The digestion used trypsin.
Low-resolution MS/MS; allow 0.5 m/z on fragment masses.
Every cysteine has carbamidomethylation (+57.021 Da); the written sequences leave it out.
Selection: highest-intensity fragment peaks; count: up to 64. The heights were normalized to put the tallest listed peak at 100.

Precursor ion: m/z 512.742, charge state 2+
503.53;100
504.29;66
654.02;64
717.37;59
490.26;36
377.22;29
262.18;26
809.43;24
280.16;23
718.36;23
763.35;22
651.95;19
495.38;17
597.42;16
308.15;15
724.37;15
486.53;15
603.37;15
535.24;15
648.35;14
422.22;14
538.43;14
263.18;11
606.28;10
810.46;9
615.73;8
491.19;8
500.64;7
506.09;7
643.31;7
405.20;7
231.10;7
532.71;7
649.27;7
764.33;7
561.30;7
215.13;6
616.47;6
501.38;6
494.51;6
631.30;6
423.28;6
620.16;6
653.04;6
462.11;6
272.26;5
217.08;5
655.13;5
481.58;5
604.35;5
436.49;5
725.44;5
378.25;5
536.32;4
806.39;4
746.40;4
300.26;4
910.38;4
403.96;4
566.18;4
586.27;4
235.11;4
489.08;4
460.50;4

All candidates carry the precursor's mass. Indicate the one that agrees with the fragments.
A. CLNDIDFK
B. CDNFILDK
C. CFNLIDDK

Choose C, CFNLIDDK. Tally of matched b and y ions: 2 for A, 2 for B and 10 for C.

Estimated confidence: very strong, 99%
Annotation:
  262.18 y2+
  280.16 a2+
  308.15 b2+
  377.22 y3+
  378.25 y3+ 13C
  405.20 b3-NH3+
  422.22 b3+
  490.26 y4+
  491.19 y4+ 13C
  503.53 parent-H2O++
  535.24 b4+
  536.32 b4+ 13C
  603.37 y5+
  604.35 y5+ 13C
  631.30 b5-NH3+
  648.35 b5+
  649.27 b5+ 13C
  717.37 y6+
  718.36 y6+ 13C
  746.40 b6-NH3+
  763.35 b6+
  764.33 b6+ 13C